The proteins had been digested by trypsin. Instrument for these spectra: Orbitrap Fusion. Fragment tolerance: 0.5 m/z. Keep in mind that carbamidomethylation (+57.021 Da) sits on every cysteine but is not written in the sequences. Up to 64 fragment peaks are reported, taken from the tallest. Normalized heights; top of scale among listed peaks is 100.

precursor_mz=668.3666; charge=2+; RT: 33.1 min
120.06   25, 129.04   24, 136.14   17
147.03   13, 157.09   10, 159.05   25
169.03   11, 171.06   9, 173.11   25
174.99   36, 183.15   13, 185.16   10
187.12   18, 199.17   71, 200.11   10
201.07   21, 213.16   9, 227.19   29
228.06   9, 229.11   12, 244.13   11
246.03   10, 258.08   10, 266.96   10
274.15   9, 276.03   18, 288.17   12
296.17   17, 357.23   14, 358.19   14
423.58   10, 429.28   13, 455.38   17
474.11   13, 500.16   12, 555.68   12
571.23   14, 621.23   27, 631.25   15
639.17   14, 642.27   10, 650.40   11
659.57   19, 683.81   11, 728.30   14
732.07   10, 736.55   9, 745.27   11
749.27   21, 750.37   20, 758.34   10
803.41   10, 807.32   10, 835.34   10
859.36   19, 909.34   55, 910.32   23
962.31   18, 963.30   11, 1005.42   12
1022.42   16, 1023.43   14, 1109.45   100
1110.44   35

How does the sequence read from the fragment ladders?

The 2+ precursor ion, m/z 668.3666, has neutral mass 1334.719 Da.

y ladder, starting at 19.018 for water plus a proton, read from the C-terminus:
y1 174.99: +155.97 = R
y2 288.17: +113.18 = L/I
y3 474.11: +185.94 = W
y4 621.23: +147.12 = F
y5 749.27: +128.04 = K/Q
y6 909.34: +160.07 = C(+57.02)
y7 1022.42: +113.08 = L/I
y8 1109.45: +87.03 = S
The whole peptide (MH+) lies 226.28 above the last y ion, matching tentatively E + P, or L/I + L/I, order unknown

That gives [226.28]SLC(K/Q)FWLR; these steps do not settle the rest. Leu and Ile weigh the same, so both are written L.

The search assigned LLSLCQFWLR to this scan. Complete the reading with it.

Gap 226.28 -> LL (226.168)
Total: 1334.717 Da calculated, 1334.719 Da from the precursor.

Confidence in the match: confident
What each peak is: 120.06 is imm(F) | 157.09 is y1-H2O | 159.05 is imm(W) | 174.99 is y1 | 199.17 is a2 | 227.19 is b2 | 288.17 is y2 | 296.17 is b3-H2O | 474.11 is y3 | 621.23 is y4 | 749.27 is y5 | 909.34 is y6 | 910.32 is y6 isotope | 1005.42 is y7-NH3 | 1022.42 is y7 | 1109.45 is y8 | 1110.44 is y8 isotope